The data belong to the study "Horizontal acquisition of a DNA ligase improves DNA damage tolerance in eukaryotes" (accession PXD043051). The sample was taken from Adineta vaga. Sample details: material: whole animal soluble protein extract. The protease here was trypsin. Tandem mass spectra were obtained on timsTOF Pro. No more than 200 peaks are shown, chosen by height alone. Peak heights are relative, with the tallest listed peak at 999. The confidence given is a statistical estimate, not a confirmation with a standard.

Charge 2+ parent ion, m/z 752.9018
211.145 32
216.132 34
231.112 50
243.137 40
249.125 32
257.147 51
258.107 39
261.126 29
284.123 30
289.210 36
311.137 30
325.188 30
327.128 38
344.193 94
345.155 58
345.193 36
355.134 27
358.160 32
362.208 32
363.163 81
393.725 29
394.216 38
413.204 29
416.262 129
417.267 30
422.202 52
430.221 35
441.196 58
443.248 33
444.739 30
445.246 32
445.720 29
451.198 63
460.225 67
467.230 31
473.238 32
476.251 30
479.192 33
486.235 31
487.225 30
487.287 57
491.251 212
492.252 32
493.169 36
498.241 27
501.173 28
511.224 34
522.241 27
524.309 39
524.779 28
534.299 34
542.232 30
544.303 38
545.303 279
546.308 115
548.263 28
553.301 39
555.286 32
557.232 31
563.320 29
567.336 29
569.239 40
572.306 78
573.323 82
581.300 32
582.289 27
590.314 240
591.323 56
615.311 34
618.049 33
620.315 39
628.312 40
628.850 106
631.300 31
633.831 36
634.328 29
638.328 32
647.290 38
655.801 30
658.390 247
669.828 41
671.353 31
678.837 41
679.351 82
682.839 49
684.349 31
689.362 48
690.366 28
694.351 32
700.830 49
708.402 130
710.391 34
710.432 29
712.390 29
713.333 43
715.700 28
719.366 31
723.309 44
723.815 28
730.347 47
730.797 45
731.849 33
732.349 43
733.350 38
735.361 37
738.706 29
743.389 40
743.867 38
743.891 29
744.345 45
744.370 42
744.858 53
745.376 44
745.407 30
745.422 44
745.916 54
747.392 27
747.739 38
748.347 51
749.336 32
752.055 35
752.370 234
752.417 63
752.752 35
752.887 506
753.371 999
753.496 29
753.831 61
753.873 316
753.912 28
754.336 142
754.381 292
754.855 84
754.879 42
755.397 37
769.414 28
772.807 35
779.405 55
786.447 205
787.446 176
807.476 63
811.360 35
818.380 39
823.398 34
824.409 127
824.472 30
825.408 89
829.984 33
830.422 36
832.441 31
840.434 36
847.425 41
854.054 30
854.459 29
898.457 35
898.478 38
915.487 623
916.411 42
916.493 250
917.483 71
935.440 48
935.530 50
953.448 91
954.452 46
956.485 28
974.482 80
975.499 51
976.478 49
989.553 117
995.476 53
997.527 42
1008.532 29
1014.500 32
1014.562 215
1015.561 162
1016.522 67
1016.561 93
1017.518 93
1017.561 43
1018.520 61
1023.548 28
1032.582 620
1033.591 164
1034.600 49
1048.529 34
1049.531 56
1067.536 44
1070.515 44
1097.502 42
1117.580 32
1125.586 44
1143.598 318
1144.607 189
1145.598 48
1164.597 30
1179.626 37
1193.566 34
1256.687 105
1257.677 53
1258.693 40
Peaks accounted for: 231.112 -> b2-H2O, 249.125 -> b2, 344.193 -> b3-H2O, 358.160 -> int. EVE, 362.208 -> b3, 393.725 -> y6 2+, 416.262 -> y3, 417.267 -> y3 isotope, 443.248 -> int. TIEV, 473.238 -> b4-H2O, 491.251 -> b4, 492.252 -> b4 isotope, 545.303 -> y4, 546.308 -> y4 isotope, 572.306 -> y9 2+, 590.314 -> b5, 591.323 -> b5 isotope, 628.850 -> y10 2+, 658.390 -> y5, 719.366 -> b6, 769.414 -> y6-NH3, 786.447 -> y6, 787.446 -> y6 isotope, 847.425 -> b7, 898.457 -> y7-NH3, 915.487 -> y7, 916.493 -> y7 isotope, 997.527 -> y8-NH3, 1014.562 -> y8, 1015.561 -> y8 isotope, 1016.561 -> y8 2nd isotope, 1017.561 -> y8 3rd isotope, 1125.586 -> y9-H2O, 1143.598 -> y9, 1144.607 -> y9 isotope, 1256.687 -> y10
Possible peptides:
- FTIEVEQIEQIR 99%
Intensity explained: 31%
Bonds covered: 8 of 11
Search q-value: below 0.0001
Measured neutral mass: 1503.789 Da
Order not shown by the fragments: F1-T2, Q10-R12